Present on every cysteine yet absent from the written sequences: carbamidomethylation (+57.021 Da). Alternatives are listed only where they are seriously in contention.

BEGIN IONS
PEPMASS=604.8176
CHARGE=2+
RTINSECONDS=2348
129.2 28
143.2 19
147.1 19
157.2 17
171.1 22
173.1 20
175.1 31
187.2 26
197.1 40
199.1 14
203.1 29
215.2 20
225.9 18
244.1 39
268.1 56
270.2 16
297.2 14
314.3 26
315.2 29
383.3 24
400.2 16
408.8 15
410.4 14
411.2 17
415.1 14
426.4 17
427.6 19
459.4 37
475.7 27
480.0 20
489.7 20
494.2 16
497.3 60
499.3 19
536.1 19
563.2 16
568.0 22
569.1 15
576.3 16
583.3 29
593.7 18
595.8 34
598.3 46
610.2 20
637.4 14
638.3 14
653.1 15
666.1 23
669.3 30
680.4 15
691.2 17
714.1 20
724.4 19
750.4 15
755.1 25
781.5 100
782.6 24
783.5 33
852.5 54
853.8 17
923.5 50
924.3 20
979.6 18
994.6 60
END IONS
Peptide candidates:
* ITAAAGSTFVDR, 99%
Mods: none
Molecular formula: C52H85N15O18
Monoisotopic mass: 1207.6197 Da
Precursor mass error: +0.8 ppm
Cleavages seen: 7 of 11
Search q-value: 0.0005
Organism: Methylorubrum extorquens
Observed mass: 1207.621 Da
Peaks accounted for:
157.2 → y1-H2O
175.1 → y1
187.2 → a2
197.1 → b2-H2O
215.2 → b2
400.2 → a5
410.4 → b5-H2O
595.8 → precursor-H2O++
637.4 → y5
724.4 → y6
781.5 → y7
782.6 → y7 M+1
852.5 → y8
923.5 → y9
924.3 → y9 M+1
994.6 → y10

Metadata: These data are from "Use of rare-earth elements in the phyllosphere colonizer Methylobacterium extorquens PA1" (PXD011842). Species of origin: Methylorubrum extorquens PA1. Experimental condition: strain: PA1; material: bacterial cells; setting: in planta (Arabidopsis thaliana phyllosphere). The peptides come from proteins digested with trypsin. Mass spectrometer Orbitrap Fusion, fragmentation HCD. The fragment scans are low resolution (about ±0.5 m/z).